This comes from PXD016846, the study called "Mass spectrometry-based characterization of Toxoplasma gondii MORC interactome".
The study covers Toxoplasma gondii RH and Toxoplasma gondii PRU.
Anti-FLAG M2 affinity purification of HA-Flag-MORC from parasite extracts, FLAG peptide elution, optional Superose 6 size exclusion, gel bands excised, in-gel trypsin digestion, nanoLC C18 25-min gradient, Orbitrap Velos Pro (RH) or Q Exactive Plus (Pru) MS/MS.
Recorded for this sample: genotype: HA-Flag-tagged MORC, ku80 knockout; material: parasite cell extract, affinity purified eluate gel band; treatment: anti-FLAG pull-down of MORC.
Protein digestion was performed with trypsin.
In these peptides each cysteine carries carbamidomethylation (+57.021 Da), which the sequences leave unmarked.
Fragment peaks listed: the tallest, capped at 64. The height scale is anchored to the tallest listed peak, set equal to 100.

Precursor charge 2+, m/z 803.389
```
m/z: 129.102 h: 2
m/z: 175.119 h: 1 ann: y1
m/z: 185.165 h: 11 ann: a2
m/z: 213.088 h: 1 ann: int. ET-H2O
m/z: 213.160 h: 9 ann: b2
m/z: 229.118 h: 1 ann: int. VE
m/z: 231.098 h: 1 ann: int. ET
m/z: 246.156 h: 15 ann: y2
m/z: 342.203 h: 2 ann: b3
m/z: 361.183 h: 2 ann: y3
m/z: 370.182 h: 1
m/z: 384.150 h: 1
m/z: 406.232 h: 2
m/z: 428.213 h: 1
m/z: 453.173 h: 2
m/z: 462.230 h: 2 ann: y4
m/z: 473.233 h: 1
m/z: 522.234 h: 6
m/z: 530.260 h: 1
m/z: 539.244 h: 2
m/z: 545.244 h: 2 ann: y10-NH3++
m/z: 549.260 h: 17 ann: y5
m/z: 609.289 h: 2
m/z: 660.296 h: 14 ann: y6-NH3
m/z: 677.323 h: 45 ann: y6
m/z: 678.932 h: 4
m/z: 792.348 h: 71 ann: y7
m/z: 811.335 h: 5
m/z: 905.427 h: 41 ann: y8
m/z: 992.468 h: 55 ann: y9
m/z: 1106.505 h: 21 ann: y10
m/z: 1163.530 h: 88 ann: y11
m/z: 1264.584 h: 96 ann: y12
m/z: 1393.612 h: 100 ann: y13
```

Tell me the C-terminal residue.
R, arginine.

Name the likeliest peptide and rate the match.
IVETGNSLDQSTDAR
Confidence: 99%